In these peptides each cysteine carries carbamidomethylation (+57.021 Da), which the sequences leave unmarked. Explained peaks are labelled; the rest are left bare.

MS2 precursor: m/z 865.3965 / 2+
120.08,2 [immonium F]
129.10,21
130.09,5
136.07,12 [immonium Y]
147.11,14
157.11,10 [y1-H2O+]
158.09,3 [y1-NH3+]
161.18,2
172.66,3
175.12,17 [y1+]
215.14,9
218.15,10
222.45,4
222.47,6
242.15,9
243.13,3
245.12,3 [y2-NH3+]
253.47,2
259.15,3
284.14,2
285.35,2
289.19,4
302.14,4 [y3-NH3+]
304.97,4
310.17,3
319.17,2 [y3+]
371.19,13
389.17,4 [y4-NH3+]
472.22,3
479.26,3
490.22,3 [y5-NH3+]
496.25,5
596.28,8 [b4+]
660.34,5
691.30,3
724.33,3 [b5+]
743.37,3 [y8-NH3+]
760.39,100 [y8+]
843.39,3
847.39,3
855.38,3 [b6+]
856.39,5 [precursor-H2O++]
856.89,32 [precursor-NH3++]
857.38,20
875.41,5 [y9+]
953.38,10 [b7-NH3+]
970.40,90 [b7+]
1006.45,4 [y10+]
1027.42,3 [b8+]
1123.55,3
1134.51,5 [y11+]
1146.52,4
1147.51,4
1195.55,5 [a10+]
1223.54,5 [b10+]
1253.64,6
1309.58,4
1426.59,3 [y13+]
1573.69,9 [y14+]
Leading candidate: RFYEQMN[+0.9840]GPVTSGSR
Posterior probability: 99%
Mods: deamidation on N7 | Precursor mass error: -6.1 ppm | Matched intensity: 66% | Backbone bonds with an ion: 10 of 14 | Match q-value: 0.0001 | Protein match: Elongation factor 1-delta (Eef1d, P57776) | Organism: Mus musculus

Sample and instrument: Biological source: Mus musculus. Sample details: material: male germ cells; fraction: fraction 2. The peptides result from digestion with trypsin. Mass spectrometer Q Exactive HF, fragmentation HCD.